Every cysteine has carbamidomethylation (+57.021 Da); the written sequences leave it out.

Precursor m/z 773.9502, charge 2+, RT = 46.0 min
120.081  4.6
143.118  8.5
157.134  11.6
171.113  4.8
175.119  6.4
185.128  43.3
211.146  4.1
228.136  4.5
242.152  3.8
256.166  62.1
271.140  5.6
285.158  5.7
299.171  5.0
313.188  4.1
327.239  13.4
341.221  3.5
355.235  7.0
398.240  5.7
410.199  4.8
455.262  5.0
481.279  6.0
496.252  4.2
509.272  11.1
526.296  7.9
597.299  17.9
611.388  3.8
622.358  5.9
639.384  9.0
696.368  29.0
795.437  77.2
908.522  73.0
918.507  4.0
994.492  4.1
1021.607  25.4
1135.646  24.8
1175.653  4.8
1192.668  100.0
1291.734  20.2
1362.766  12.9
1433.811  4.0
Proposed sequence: LAAVGNLIVVTASYR (prob. 99%)
PTMs: none
Mass error: -1.3 ppm
Bond coverage: 12 of 14
Measured neutral mass: 1545.886 Da
Residues whose order the peaks leave open: A12-Y14
Assigned peaks:
y1 175.12
y4 496.25
y5 597.30
y6 696.37
y7 795.44
y8 908.52
y9 1021.61
y10 1135.65
y11 1192.67
y12 1291.73
y13 1362.77
y14 1433.81
b2 185.13
b3 256.17
b4 355.24
b6 526.30
b7 639.38
y11-NH3 1175.65
b6-NH3 509.27
b7-NH3 622.36
a2 157.13
a4 327.24
a7 611.39
internal AV-CO 143.12
internal AV 171.11
internal NL 228.14
internal AAV 242.15
internal VGN 271.14
internal GNL 285.16
internal AAVG 299.17
internal NLI 341.22
internal GNLI 398.24

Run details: The sample analysed here came from Homo sapiens. Fragmented using HCD.